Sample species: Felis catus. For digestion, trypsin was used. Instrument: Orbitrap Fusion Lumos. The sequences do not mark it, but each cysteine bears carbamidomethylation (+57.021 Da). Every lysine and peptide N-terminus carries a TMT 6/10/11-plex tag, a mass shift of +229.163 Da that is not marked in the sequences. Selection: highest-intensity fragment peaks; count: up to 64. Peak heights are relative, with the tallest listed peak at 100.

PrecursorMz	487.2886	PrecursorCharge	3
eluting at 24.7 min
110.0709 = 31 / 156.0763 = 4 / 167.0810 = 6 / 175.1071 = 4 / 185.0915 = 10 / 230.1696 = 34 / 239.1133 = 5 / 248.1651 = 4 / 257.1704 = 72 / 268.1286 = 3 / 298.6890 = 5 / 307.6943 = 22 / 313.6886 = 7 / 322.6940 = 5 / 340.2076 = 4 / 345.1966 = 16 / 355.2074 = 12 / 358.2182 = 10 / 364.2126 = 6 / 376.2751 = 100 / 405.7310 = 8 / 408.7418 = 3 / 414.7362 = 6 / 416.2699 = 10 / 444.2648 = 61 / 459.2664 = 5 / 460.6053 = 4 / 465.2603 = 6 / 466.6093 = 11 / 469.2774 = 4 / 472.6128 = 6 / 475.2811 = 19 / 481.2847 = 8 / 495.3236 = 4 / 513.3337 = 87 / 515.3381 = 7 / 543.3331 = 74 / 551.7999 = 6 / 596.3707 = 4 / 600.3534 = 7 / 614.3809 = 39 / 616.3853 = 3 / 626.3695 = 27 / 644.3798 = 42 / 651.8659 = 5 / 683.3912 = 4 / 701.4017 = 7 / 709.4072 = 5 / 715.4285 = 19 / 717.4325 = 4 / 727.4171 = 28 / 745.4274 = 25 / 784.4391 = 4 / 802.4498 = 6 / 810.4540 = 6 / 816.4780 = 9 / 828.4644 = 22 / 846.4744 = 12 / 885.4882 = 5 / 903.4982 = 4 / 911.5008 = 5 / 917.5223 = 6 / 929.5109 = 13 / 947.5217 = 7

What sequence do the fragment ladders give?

The precursor's neutral mass is 1458.844 Da, given m/z 487.2886 and charge 3+.

Take water plus a proton (19.018) as the start and read the y series from the C-terminus:
y1 376.2751: +357.2573 = K(+229.16)
y2 513.3337: +137.0586 = H
y3 614.3809: +101.0472 = T
y4 715.4285: +101.0476 = T
y5 816.4780: +101.0495 = T
y6 917.5223: +101.0443 = T
Gap between the last y ion and the whole peptide (MH+): 542.33 = a gap of unknown composition

b ladder, starting at 1.007 for a proton, read from the N-terminus:
b1 345.1966: +344.1893 = D with the terminal +229.16
b2 444.2648: +99.0682 = V
b3 543.3331: +99.0683 = V
b4 644.3798: +101.0467 = T
b5 745.4274: +101.0476 = T
b6 846.4744: +101.0470 = T
b7 947.5217: +101.0473 = T
From the last b ion up to MH+ less water: 494.32 = possibly H + K(+229.16) (order not shown)

Answer: the peptide is DVVTTTTHK, with calculated mass 1458.845 Da.

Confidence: confident
Identified fragments:
- y1, 376.2751
- y2, 513.3337
- y2^2, 257.1704
- y3, 614.3809
- y3^2, 307.6943
- y4, 715.4285
- y4^2, 358.2182
- y5, 816.4780
- y5^2, 408.7418
- y6, 917.5223
- y6^2, 459.2664
- b1, 345.1966
- b2, 444.2648
- b3, 543.3331
- b4, 644.3798
- b5, 745.4274
- b6, 846.4744
- b7, 947.5217
- y2-H2O, 495.3236
- y3-H2O, 596.3707
- y3-H2O^2, 298.6890
- b4-H2O, 626.3695
- b5-H2O, 727.4171
- b6-H2O, 828.4644
- b7-H2O, 929.5109
- a2, 416.2699
- a3, 515.3381
- a4, 616.3853
- a5, 717.4325
- precursor-H2O^3, 481.2847
- int. TH, 239.1133
- immonium H, 110.0709
- intact tag, 230.1696